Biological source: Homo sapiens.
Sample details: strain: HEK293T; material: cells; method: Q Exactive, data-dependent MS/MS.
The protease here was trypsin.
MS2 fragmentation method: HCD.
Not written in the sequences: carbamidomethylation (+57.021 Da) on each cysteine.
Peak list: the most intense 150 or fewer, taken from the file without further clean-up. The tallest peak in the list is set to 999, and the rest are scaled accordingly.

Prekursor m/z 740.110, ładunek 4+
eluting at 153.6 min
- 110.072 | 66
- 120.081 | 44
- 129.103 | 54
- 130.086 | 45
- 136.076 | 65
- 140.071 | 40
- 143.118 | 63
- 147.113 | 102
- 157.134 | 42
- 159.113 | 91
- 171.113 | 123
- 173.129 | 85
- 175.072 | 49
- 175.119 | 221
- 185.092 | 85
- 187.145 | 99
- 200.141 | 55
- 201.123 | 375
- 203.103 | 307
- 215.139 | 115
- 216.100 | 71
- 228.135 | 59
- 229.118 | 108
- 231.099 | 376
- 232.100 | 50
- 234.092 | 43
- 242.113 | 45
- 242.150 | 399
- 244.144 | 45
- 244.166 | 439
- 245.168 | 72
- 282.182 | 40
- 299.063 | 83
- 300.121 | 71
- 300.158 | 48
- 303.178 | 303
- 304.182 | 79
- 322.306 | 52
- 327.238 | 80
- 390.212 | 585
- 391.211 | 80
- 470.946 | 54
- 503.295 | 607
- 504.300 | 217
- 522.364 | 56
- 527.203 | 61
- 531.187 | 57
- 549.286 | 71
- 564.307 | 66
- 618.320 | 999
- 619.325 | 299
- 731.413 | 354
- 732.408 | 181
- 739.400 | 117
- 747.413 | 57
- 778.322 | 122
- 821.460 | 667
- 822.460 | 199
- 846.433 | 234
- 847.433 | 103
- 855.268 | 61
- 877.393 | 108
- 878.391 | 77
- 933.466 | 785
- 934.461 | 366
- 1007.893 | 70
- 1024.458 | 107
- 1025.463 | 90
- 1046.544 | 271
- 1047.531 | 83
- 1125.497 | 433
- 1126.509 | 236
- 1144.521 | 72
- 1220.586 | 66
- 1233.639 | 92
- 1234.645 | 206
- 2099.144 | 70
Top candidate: TESVQYDHPN(deam)HTVTVTTISDLDLSGAR
Reliability: 0.55
Lower-ranked matches: TESVQ(deam)YDHPNHTVTVTTISDLDLSGAR (prob. 0.35)
The site of the modification is ambiguous.
Protein match: Nucleolar protein 12 (NOL12, Q9UGY1) | Species: Homo sapiens
Annotated peaks for the leading candidate: 175.119 -> y(1) | 303.178 -> y(3) | 390.212 -> y(4) | 503.295 -> y(5) | 618.320 -> y(6) | 731.413 -> y(7) | 846.433 -> y(8) | 933.466 -> y(9) | 1046.544 -> y(10) | 231.099 -> b(2) | 300.121 -> b(3)-H2O | 203.103 -> a(2) | 173.129 -> TV-CO internal | 187.145 -> TI-CO internal | 200.141 -> VQ-CO internal | 201.123 -> TV internal | 215.139 -> TI internal | 216.100 -> SGA internal | 228.135 -> VQ internal | 229.118 -> DL internal | 110.072 -> imm(H) | 136.076 -> imm(Y) | 232.100 -> b(2) isotope | 304.182 -> y(3) isotope | 391.211 -> y(4) isotope | 504.300 -> y(5) isotope | 619.325 -> y(6) isotope | 847.433 -> y(8) isotope | 934.461 -> y(9) isotope